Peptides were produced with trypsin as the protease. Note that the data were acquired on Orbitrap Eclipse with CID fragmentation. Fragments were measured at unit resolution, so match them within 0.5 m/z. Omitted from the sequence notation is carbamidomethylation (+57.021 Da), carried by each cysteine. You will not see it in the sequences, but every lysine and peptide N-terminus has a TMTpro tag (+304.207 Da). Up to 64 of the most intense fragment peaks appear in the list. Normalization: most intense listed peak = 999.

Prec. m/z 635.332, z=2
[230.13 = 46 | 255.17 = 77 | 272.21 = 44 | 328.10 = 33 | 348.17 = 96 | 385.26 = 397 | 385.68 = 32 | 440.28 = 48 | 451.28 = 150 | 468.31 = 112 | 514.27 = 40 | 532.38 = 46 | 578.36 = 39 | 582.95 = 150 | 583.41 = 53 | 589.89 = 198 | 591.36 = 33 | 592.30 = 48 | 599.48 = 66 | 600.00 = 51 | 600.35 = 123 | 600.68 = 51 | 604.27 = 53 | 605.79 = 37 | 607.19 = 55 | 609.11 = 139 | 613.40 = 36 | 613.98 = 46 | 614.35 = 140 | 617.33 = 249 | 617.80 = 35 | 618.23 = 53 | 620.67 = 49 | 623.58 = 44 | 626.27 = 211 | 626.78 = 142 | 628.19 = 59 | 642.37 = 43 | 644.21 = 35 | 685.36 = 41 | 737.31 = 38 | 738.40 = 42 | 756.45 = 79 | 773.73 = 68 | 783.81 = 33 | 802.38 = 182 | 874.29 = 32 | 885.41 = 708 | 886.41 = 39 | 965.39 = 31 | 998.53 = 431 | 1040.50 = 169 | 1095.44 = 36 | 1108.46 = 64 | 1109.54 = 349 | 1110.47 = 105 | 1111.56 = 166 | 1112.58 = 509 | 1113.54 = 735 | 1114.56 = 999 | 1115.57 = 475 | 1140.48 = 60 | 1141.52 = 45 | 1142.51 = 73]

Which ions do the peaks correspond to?
272.21	y2 +PR
385.26	y3 +L
514.27	y4 +E
642.37	y6 +GA
802.38	y7 +C
468.31	b1 +Y
628.19	b2 +C
685.36	b3 +G
756.45	b4 +A
885.41	b5 +E
998.53	b6 +L
1095.44	b7 +P
255.17	y2-NH3
738.40	b4-H2O
440.28	a1
600.35	a2
626.27	precursor-H2O^2
886.41	b5 isotope

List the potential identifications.
  YCGAELPR [99%]

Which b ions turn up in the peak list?
b1, b2, b3, b4, b5, b6 and b7.